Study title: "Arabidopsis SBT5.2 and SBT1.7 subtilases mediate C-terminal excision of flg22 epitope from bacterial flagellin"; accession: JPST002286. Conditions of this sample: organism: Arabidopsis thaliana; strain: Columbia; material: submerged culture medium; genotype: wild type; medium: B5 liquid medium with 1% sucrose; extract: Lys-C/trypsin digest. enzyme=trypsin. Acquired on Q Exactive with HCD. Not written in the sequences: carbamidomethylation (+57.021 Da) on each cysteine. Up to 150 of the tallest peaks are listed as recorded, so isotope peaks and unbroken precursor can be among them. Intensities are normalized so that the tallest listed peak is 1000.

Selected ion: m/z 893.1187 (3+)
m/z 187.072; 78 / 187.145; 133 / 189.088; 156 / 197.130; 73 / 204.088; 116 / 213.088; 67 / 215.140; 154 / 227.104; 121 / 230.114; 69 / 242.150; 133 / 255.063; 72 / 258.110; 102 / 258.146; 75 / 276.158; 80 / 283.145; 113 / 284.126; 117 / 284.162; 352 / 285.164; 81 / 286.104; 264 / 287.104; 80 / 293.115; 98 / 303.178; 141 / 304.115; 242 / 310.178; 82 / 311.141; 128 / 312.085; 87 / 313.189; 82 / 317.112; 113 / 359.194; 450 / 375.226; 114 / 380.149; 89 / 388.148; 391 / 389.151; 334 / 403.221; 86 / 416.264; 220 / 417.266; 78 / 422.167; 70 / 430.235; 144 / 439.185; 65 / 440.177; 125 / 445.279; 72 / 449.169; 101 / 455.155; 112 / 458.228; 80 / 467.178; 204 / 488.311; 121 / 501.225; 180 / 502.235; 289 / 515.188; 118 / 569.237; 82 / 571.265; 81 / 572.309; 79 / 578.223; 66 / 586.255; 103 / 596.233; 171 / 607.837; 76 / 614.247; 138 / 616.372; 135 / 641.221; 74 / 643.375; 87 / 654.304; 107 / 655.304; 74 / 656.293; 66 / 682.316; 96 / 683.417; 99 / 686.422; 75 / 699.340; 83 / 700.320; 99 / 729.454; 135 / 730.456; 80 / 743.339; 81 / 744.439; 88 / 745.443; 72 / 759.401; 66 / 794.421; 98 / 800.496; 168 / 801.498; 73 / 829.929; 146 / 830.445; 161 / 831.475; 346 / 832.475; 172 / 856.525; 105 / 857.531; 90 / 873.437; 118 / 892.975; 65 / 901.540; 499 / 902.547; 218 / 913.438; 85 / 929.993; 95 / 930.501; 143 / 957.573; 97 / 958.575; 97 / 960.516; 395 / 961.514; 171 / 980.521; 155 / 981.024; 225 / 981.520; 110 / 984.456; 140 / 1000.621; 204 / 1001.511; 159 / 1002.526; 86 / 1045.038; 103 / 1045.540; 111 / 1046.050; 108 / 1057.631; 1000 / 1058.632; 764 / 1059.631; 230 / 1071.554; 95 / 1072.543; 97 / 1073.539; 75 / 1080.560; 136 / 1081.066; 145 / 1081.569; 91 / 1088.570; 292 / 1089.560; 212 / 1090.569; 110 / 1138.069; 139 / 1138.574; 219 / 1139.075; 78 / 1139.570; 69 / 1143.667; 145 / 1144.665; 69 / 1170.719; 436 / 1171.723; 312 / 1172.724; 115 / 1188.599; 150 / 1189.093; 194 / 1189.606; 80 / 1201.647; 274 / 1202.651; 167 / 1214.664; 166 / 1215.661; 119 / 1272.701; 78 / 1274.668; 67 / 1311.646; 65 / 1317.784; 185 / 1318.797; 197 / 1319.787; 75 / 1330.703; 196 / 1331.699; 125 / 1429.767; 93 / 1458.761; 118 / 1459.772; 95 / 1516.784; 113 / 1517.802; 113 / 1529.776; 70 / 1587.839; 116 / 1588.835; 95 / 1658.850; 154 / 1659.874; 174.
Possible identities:
1) STLTDAETTVAASVETVKTEAAAAPDK (99%)
Modified residues: none
Molecular formula: C112H189N29O46
Monoisotopic mass: 2676.3341 Da
Precursor error: +0.0 ppm
Matched intensity: 28%
Bonds covered: 18 of 26
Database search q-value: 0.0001
Order not fixed by the main ion series: S1-T2, T9-V10, T16-V17, T19-A21, P25-K27
Identified fragments:
ion	m/z
y3	359.194
b3-18	284.162
y12	1201.647
y20^2 isotope	981.024
y23^2 isotope	1138.574
y13	1330.703
y24^2 isotope	1189.093
y12 isotope	1202.651
y10	1001.511
b2	189.088
y20^2	980.521
y17	1658.850
y24^2	1188.599
y17^2	829.929
y22^2 isotope	1081.066
y4	430.235
y19^2 isotope	930.501
y23^2	1138.069
y22^2	1080.560
int. VAA	242.150
y13 isotope	1331.699
y9	873.437
int. APD	284.126
y16	1587.839
y15	1516.784
y21^2 isotope	1045.540
y20^2 2nd isotope	981.520
y21^2 2nd isotope	1046.050
y21^2	1045.038
b7-18	700.320
y16^2	794.421
y22-18^2	1071.554
y19^2	929.993
y16 isotope	1588.835
y14	1429.767
y22^2 2nd isotope	1081.569
b4	403.221
b6-18	571.265
b3-18 isotope	285.164
y6	572.309
y23^2 2nd isotope	1139.075
int. ASV	258.146
y23^2 3rd isotope	1139.570
int. AAS	230.114
Probably mixed in: SSEYFIGVTAIQIVEK (2+), giving y2 276.158, b3 304.115, y3 375.226, b4 467.178, y4 488.311, b5 614.247, y5 616.372, y6 729.454, y7 800.496, y8 901.540, y10 1057.631, y11 1170.719, y12 1317.784